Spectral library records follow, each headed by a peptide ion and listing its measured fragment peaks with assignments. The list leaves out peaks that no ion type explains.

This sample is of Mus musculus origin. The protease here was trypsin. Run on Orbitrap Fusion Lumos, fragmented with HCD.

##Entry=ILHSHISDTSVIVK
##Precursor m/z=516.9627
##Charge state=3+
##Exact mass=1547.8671
110.073;73 [immonium H]
129.104;82 [y1-H2O]
130.087;37 [y1-NH3]
199.182;71 [a2]
227.177;18 [b2]
246.182;38 [y2]
359.270;25 [y3]
362.161;19 [HSH internal]
441.582;28 [y12 3+]
479.273;18 [y13 3+]
537.282;33 [b10-H2O 2+]
546.284;13 [b10 2+]
570.322;31 [b5-H2O]
588.326;48 [b5]
593.338;20 [y11 2+]
646.422;27 [y6]
652.862;24 [y12-H2O 2+]
661.864;53 [y12 2+]
718.405;27 [y13 2+]
761.450;23 [y7]
848.482;100 [y8]
961.586;17 [y9]
1073.556;14 [b10-H2O]
1098.637;14 [y10]
1185.667;13 [y11]
1190.630;25 [b11]
END
Estimated confidence: fairly confident

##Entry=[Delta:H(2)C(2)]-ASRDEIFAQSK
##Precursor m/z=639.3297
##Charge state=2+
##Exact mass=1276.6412
129.102;39 [y1-H2O]
130.086;20 [y1-NH3]
157.097;4 [a2]
185.092;4 [b2]
198.087;5 [QS-H2O internal]
200.102;7 [AQ internal]
216.097;6 [QS internal]
216.134;18 [y2-H2O]
219.112;5 [FA internal]
234.144;73 [y2]
287.132;4 [AQS internal]
324.168;3 [b3-NH3]
341.192;5 [b3]
344.193;16 [y3-H2O]
345.176;30 [y3-NH3]
349.676;8 [b6 2+]
362.202;13 [y3]
423.211;16 [b7 2+]
433.240;18 [y4]
439.194;3 [b4-NH3]
456.217;11 [b4]
458.730;11 [b8 2+]
557.265;8 [b10-H2O 2+]
568.236;16 [b5-NH3]
580.310;14 [y5]
585.263;38 [b5]
590.796;4 [y10 2+]
630.320;25 [p-H2O 2+]
630.810;47 [p-NH3 2+]
670.349;7 [a6]
681.318;9 [b6-NH3]
693.394;5 [y6]
698.347;77 [b6]
817.422;23 [a7]
822.433;4 [y7]
828.385;4 [b7-NH3]
845.414;78 [b7]
888.457;39 [a8]
898.436;3 [b8-H2O]
916.452;100 [b8]
937.460;10 [y8]
1016.513;34 [a9]
1044.510;70 [b9]
1076.543;4 [y9-NH3]
1103.545;23 [a10]
1113.530;5 [b10-H2O]
1131.543;21 [b10]
END
Estimated confidence: fairly confident